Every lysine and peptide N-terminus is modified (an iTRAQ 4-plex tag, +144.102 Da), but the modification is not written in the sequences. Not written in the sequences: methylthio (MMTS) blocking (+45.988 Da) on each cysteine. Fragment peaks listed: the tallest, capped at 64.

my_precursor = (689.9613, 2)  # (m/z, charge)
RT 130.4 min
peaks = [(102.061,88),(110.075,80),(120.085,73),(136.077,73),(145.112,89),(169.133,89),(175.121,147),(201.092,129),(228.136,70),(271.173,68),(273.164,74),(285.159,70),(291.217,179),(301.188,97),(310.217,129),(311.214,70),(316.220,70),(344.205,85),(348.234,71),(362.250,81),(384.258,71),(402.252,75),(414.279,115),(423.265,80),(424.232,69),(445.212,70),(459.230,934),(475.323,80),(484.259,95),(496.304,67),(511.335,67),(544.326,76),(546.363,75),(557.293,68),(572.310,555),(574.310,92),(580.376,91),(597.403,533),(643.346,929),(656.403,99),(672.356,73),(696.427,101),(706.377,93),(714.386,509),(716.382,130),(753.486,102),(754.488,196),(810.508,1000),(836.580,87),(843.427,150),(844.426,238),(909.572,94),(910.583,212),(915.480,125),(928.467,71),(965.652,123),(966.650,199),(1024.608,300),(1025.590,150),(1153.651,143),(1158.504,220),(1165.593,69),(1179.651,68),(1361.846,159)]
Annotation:
y_1+ 175.121
b_5++ 362.250
b_6+ 836.580
y_9+ 965.652
Ranked matches:
#1 LRPIVLLLAAR (probable)
Measured neutral mass: 1377.908 Da
Residues the ladder does not order: L1-R2, P3-V5, L7-A10
Another precursor seems to contribute: AGADLAAEAEDVGGVPVLIR, 3+, precursor 689.70. Ions: b_3+ 344.205, b_4+ 459.230, b_7+ 714.386, b_8+ 843.427, y_10+ 1024.608, y_11+ 1153.651

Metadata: Sample from Acidithiobacillus ferrooxidans ATCC 53993. Recorded for this sample: strain: ATCC 53993; material: cells; itraq mix: control (114), adapted to 100 mM CdSO4 (115), 60 min shock in 75 mM CdSO4 (116). The proteins had been digested by trypsin. Data were collected on TripleTOF 5600.